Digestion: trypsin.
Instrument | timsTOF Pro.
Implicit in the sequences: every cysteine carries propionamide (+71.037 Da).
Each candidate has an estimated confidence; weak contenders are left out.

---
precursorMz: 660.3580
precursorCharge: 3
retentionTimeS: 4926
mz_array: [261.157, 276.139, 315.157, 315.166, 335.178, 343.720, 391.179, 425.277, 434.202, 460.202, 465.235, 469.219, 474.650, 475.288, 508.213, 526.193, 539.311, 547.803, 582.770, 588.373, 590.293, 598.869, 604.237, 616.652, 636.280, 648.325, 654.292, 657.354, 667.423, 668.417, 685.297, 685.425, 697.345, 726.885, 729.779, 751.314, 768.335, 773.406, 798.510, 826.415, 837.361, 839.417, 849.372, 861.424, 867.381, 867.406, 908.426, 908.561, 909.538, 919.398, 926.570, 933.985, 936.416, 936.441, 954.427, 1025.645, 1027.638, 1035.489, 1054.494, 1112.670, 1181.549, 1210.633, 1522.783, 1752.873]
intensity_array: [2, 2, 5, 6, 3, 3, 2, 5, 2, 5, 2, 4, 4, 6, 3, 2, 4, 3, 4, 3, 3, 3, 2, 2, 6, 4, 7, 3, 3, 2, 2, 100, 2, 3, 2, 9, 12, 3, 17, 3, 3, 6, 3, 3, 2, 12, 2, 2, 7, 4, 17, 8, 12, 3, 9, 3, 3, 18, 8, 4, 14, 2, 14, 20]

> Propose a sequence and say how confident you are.
1. YGGTFQNVSVQLPITLNK (high, 99%)

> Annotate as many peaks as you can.
261.157: y2+; 315.166: int. SVQ; 425.277: int. LPIT; 434.202: int. GTFQ; 475.288: y4+; 508.213: b5-H2O+; 588.373: y5+; 636.280: b6-H2O+; 654.292: b6+; 667.423: y6-H2O+; 685.425: y6+; 751.314: b7-NH3+; 768.335: b7+; 798.510: y7+; 867.406: b8+; 908.561: y8-H2O+; 909.538: y8-NH3+; 926.570: y8+; 936.416: b9-H2O+; 954.427: b9+; 1025.645: y9+; 1035.489: b10-H2O+; 1112.670: y10+; 1181.549: b11+

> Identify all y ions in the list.
y2, y4, y5, y6, y7, y8, y9 and y10.

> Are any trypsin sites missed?
Missed cleavages: none.

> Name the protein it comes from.
AP-2 complex subunit alpha-2 (AP2A2, O94973), residues 808 to 825.